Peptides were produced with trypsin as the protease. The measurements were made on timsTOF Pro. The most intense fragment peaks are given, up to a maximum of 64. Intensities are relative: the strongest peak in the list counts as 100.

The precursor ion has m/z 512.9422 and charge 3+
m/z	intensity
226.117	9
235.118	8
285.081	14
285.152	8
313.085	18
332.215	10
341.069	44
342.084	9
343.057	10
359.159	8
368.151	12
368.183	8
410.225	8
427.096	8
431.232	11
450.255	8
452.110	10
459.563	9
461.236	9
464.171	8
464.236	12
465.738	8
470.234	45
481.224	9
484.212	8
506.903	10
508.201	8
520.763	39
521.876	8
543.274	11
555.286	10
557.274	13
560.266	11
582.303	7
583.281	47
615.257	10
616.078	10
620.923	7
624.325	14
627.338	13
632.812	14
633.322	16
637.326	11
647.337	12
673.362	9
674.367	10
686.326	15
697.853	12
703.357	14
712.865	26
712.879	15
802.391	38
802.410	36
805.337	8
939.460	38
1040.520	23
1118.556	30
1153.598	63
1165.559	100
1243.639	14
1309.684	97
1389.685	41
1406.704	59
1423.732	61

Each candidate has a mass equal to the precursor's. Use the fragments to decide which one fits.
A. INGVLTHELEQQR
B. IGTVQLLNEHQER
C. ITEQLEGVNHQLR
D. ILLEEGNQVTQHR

Selected: A, INGVLTHELEQQR. The number of matched b and y ions is 11 for A, 2 for B, 1 for C and 3 for D.

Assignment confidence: 99%
Identified fragments: b3 at 285.15, y3 at 431.23, y7-H2O++ at 461.24, y7++ at 470.23, y8++ at 520.76, y5 at 673.36, y12-H2O++ at 703.36, y6 at 802.41, y7 at 939.46, y8 at 1040.52, y9 at 1153.60, y11 at 1309.68, y12-NH3 at 1406.70, y12 at 1423.73